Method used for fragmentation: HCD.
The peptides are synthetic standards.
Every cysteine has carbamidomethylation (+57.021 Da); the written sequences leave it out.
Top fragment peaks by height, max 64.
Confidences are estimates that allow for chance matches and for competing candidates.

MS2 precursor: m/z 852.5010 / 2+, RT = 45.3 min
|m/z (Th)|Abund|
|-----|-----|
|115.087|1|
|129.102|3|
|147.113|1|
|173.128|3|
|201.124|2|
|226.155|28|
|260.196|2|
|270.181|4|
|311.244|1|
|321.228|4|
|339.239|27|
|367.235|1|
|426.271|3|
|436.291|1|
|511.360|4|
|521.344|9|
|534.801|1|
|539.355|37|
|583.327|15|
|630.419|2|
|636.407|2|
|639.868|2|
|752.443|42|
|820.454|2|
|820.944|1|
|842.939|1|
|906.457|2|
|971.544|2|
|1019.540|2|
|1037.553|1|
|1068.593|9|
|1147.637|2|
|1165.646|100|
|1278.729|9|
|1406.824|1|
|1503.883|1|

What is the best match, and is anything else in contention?
SIPKLPPPEDISGILK (confidence 0.99)

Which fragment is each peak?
{"1165.646": "y11", "752.443": "y14^2", "539.355": "b5", "226.155": "int. PK", "339.239": "int. IPK", "583.327": "y11^2", "1278.729": "y12", "1068.593": "y10", "521.344": "b5-H2O", "511.360": "a5", "270.181": "a3", "426.271": "b4", "129.102": "y1-H2O", "173.128": "a2", "971.544": "y9", "630.419": "y6", "639.868": "y12^2", "260.196": "y2", "636.407": "b6", "1147.637": "y11-H2O", "201.124": "b2", "147.113": "y1", "436.291": "int. PKLP", "1503.883": "y14", "534.801": "y10^2", "1406.824": "y13"}

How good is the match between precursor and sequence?
The mass error is +0.3 ppm, as the calculated m/z is 852.5007.

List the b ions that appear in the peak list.
b2, b4, b5 and b6.